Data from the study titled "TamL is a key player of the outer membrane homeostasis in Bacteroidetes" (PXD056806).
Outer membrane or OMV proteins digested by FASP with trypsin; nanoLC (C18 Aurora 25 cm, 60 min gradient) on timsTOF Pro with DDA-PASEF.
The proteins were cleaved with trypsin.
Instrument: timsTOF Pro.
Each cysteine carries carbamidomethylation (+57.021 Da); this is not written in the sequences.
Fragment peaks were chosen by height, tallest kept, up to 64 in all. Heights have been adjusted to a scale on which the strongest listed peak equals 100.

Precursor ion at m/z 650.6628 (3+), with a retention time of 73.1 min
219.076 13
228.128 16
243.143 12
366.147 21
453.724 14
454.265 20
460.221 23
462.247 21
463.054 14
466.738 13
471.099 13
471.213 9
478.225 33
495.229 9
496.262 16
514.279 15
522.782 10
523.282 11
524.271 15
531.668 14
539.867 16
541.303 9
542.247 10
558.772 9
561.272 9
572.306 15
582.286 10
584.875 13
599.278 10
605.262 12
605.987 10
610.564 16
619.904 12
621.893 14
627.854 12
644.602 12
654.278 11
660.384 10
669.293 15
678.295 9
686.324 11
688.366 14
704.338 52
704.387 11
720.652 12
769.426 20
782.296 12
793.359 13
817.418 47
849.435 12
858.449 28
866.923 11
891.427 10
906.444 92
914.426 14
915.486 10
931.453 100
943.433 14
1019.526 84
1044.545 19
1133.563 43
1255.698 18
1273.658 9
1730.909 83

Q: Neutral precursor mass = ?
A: 1948.967 Da, found by subtracting 1.00728 from the m/z and multiplying the difference by 3.

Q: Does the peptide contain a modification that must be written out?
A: None to report.

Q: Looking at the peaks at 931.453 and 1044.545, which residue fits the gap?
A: A gap of 113.092 fits leucine or isoleucine (L/I), residue mass 113.084.

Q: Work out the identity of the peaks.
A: 704.338 [y5], 817.418 [y6 +L], 931.453 [y7 +N], 1044.545 [y8 +I], 522.782 [y8^2], 627.854 [y10^2 +PI], 219.076 [b2 +SM], 366.147 [b3 +F], 793.359 [b7], 906.444 [b8 +I], 453.724 [b8^2], 1019.526 [b9 +I], 1133.563 [b10 +N], 686.324 [y5-18], 914.426 [y7-17], 678.295 [b6-18], 558.772 [b10-17^2], 454.265 [internal-KDPI], 523.282 [y8^2 M+1]

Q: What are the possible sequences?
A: SMFSKDPIINLENWQK
Posterior probability: 0.99

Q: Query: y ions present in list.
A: y5, y6, y7, y8 and y10.

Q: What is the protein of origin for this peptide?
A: PorT protein (BKM63_08325, A0A1J7BW26), residues 24 to 39; it is shared, with other genes numbering 1.